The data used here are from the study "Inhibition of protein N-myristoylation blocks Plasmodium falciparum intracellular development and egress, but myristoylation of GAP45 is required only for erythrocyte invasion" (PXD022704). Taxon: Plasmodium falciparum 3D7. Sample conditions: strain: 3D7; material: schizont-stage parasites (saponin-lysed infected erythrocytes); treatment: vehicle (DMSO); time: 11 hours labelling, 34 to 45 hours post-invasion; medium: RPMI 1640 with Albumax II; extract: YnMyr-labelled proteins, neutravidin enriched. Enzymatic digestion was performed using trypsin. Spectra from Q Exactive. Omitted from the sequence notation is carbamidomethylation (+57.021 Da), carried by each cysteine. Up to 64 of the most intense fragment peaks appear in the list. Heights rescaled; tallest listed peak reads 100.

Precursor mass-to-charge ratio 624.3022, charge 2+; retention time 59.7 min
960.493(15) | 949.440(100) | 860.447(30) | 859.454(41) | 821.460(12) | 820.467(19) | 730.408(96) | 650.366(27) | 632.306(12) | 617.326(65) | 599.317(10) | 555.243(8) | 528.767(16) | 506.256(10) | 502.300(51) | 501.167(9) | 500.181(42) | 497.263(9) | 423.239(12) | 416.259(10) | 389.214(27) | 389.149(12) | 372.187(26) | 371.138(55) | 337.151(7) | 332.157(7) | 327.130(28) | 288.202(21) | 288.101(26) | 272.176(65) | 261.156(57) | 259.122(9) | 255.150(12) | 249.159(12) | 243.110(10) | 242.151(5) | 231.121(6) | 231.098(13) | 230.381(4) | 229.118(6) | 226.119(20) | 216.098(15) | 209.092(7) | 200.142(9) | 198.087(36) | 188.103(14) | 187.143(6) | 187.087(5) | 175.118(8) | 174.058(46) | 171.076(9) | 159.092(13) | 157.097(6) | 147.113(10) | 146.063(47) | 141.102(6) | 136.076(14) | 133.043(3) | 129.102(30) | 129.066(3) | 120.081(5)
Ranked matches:
- (+42.01)-MNTELDLQNK (prob. 99%)
Elemental formula: C51H86N14O20S
Theoretical neutral mass: 1246.5864 Da
Precursor mass error: +2.8 ppm
Share of listed intensity explained: 59%
Backbone bonds with an ion: 9 of 9
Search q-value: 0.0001
Source protein: Sorting assembly machinery 50 kDa subunit, putative (PF3D7_0608310, A0A143ZW95)
Protein positions: 1-10
What each peak is: y(1)-H2O 129.102 | a(1) 146.063 | y(1) 147.113 | b(1) 174.058 | int. NT-CO 188.103 | int. NT-H2O 198.087 | int. NT 216.098 | int. LD 229.118 | int. TE 231.098 | int. LQ 242.151 | int. QN 243.110 | y(2) 261.156 | b(2) 288.101 | b(3)-H2O 371.138 | y(3)-NH3 372.187 | b(3) 389.149 | y(3) 389.214 | b(4)-H2O 500.181 | b(4)-NH3 501.167 | y(4) 502.300 | y(9)-H2O^2+ 528.767 | y(5)-H2O 599.317 | y(5) 617.326 | y(6) 730.408 | y(7) 859.454 | y(8) 960.493